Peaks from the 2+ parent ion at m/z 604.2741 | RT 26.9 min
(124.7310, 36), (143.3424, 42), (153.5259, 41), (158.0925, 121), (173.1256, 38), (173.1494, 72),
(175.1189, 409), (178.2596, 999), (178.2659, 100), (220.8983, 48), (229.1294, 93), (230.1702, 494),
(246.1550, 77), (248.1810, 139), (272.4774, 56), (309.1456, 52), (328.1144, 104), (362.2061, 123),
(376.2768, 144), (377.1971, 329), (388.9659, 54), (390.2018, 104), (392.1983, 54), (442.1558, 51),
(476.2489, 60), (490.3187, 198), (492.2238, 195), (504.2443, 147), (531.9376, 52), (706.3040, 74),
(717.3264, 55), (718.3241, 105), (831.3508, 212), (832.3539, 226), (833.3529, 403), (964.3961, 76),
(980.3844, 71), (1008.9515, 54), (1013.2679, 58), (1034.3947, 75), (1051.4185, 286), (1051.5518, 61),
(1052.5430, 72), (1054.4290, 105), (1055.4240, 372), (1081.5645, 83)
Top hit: [+229.1629]-C[+57.0215]NPDDMAR (confidence 99%)
Chemical formula: C44[13C]4H79N14[15N]O17S2 | Theoretical neutral mass: 1206.5324 Da | Mass error: +1.0 ppm | Explained intensity: 40% | Backbone bonds with an ion: 6 of 7 | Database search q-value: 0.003 | Organism: Cricetulus griseus | Measured neutral mass: 1206.534 Da | Order not shown by the fragments: P3-D4
Assigned peaks: y1-NH3 at 158.0925, y1 at 175.1189, y2-NH3 at 229.1294, cleaved tag at 230.1702, y2 at 246.1550, internal PDD at 328.1144, a1 at 362.2061, y3 at 377.1971, b1 at 390.2018, internal NPDD at 442.1558, a2 at 476.2489, y4 at 492.2238, b2 at 504.2443, b5 at 831.3508, b5 isotope at 832.3539

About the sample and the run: Origin (species): Cricetulus griseus. The study compares the proteomes of antibody-producing Chinese hamster lung (CHL-YN) cells, antibody-producing CHO-K1 cells and Chinese hamster lung tissue. The aim is to find which features of the fast-growing CHL-YN host come from the tissue and which are unique to the cell line. Biological triplicates of each group were TMT10plex-labelled, pooled and fractionated into 24 fractions, so each run holds all groups. Experimental condition: tmt channels: CHO-K1-IgG cells, CHL-YN-IgG cells, lung tissue (triplicates); fraction: 23. The peptides come from proteins digested with trypsin. Measured on Orbitrap Fusion Lumos (HCD).